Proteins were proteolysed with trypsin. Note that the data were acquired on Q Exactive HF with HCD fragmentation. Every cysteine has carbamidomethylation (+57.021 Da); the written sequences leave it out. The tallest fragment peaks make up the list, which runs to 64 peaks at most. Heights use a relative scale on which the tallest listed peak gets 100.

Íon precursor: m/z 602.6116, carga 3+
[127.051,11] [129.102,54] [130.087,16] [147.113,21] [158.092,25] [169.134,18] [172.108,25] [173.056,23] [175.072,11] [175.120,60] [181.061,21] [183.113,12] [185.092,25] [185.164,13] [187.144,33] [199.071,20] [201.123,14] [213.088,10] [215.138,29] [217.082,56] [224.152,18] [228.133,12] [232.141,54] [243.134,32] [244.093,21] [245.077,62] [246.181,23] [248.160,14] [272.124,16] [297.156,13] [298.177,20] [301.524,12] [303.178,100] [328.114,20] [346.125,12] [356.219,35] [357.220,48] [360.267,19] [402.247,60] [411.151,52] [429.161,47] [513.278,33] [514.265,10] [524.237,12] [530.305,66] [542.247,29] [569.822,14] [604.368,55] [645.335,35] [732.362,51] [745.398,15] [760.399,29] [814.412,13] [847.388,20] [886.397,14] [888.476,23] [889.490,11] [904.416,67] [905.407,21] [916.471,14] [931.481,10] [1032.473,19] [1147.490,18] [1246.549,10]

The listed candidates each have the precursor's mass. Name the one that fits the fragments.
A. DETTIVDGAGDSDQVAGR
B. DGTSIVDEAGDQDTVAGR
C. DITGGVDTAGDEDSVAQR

The answer is A. Matches among the b and y ions: 14 for A, 5 for B and 3 for C.

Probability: 99%
Interpreted peaks:
- y1, 175.120
- y2, 232.141
- y3, 303.178
- y4, 402.247
- y5, 530.305
- y6, 645.335
- y7, 732.362
- y8, 847.388
- y9, 904.416
- y11, 1032.473
- y12, 1147.490
- y13, 1246.549
- b2, 245.077
- b3, 346.125
- y1-NH3, 158.092
- y5-NH3, 513.278
- y9-H2O, 886.397
- b3-H2O, 328.114
- b4-H2O, 429.161
- b5-H2O, 542.247
- a2, 217.082
- internal DG, 173.056
- internal TI-CO, 187.144
- internal TI, 215.138
- internal QV, 228.133
- internal DQ, 244.093
- internal VDG, 272.124